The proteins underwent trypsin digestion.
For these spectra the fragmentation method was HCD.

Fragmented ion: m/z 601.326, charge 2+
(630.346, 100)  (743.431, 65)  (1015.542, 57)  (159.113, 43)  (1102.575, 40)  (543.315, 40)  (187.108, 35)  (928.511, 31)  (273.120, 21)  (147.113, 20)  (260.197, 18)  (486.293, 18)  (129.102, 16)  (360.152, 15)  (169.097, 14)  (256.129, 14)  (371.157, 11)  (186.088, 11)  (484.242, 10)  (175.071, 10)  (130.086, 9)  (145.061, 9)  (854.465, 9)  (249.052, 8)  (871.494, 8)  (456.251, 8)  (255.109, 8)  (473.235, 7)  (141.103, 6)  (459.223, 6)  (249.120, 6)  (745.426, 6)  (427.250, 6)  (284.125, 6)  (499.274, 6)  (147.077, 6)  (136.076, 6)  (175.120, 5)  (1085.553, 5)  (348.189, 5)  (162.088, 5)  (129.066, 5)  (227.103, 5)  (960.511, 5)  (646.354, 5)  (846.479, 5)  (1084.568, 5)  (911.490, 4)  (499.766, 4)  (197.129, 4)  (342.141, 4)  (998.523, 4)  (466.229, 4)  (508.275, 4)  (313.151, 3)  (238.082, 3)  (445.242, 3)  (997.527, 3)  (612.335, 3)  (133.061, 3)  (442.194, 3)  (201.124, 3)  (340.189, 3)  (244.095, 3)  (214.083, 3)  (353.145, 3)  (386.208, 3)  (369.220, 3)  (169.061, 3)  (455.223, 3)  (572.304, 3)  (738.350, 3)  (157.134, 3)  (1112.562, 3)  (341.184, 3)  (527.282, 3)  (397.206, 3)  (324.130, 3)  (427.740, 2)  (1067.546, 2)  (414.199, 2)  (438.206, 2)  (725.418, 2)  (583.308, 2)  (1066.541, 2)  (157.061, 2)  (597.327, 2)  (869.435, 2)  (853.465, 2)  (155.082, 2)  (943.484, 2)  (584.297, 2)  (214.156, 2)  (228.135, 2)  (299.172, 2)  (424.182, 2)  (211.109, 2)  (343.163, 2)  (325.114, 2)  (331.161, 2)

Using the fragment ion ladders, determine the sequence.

The precursor sits at m/z 601.326 with charge 2+, so the neutral mass is 1200.637 Da.

y-ion ladder, read starting at the C-terminus, from H2O plus a proton (19.018):
y1 147.113: +128.095 = K
y2 260.197: +113.084 = L/I
y4 486.293: +226.096 = a gap that fits E + P (order open)
y5 543.315: +57.022 = G
y6 630.346: +87.031 = S
y7 743.431: +113.085 = L/I
y8 871.494: +128.063 = Q
y9 928.511: +57.017 = G
y10 1015.542: +87.031 = S
y11 1102.575: +87.033 = S
Difference between MH+ and the last y ion: 99.07 = V

b series | from N-terminus | start H+ (1.007):
b2 187.108: +186.101 = a gap that fits S + V (order open)
b4 331.161: +144.053 = a gap that fits G + S (order open)
b5 459.223: +128.062 = Q
b6 572.304: +113.081 = L/I

The steps fix VSSGQLSG<226.096>LK, where a mass stands for residues that they leave open. Leu and Ile weigh the same, so both are written L.

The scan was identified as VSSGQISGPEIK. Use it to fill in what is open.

- PE: calculated 226.095, observed 226.096
The peptide's calculated mass is 1200.635 Da.

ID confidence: confident
Fragment ions: y1 = 147.113, y2 = 260.197, y4 = 486.293, y5 = 543.315, y6 = 630.346, y7 = 743.431, y8 = 871.494, y9 = 928.511, y10 = 1015.542, y10²⁺ = 508.275, y11 = 1102.575, b2 = 187.108, b4 = 331.161, b5 = 459.223, b6 = 572.304, y1-H2O = 129.102, y1-NH3 = 130.086, y6-H2O = 612.335, y7-H2O = 725.418, y8-NH3 = 854.465, y9-NH3 = 911.490, y9-NH3²⁺ = 456.251, y10-H2O = 997.527, y10-NH3 = 998.523, y10-H2O²⁺ = 499.274, y10-NH3²⁺ = 499.766, y11-H2O = 1084.568, y11-NH3 = 1085.553, b2-H2O = 169.097, b3-H2O = 256.129, b4-H2O = 313.151, b5-NH3 = 442.194, a2 = 159.113, int SG = 145.061, int SS-CO = 147.077, int GP = 155.082, int SS-H2O = 157.061, int SS = 175.071, int GQ = 186.088, int IS = 201.124, int PE = 227.103, int SGQ-H2O = 255.109, int SGQ = 273.120, int GPE = 284.125, int GQI = 299.172, int PEI = 340.189, int SSGQ = 360.152, int SGPE = 371.157, int GPEI = 397.206